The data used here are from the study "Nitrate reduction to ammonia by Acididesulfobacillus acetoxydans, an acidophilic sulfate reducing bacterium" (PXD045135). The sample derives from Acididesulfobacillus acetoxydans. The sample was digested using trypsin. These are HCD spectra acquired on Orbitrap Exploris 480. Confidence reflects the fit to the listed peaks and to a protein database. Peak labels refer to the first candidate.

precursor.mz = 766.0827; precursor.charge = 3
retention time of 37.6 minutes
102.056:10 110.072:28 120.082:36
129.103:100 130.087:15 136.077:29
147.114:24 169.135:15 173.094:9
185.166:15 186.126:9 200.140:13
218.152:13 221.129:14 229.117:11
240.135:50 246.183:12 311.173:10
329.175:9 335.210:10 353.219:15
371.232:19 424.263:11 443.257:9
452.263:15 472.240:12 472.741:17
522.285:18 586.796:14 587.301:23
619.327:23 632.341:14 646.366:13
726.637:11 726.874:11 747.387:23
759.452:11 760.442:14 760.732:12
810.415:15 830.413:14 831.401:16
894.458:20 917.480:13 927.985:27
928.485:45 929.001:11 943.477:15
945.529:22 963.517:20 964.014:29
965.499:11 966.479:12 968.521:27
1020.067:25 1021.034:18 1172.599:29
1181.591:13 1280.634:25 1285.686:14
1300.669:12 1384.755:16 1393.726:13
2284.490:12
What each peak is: 102.056 = a(1); 110.072 = H immonium; 120.082 = F immonium; 129.103 = y(1)-H2O; 130.087 = y(1)-NH3; 147.114 = y(1); 200.140 = y(2)-H2O; 218.152 = y(2); 240.135 = b(2)-H2O; 353.219 = b(3)-H2O; 371.232 = b(3); 424.263 = b(4)-H2O; 443.257 = b(8)-H2O^2+; 452.263 = b(8)^2+; 619.327 = y(6); 747.387 = y(7); 894.458 = y(8); 927.985 = y(17)^2+; 928.485 = y(17)^2+ isotope; 963.517 = y(18)^2+; 964.014 = y(18)^2+ isotope; 965.499 = y(9); 1280.634 = y(12); 1384.755 = b(13)-H2O; 1393.726 = y(13)
First choice: EKIAPVQHIVDTAFQAMQAAK
Estimated probability: 0.99
Other possibilities: none found
Molecular formula: C102H166N28O30S | Calculated monoisotopic mass: 2295.2045 Da | Intensity explained: 51% | From protein: Peptidase T (pepT, A0A8S0WWP2) | Protein positions: 325-345 | Order not shown by the fragments: E1-I3, P5-H8, V10-T12, A16-A19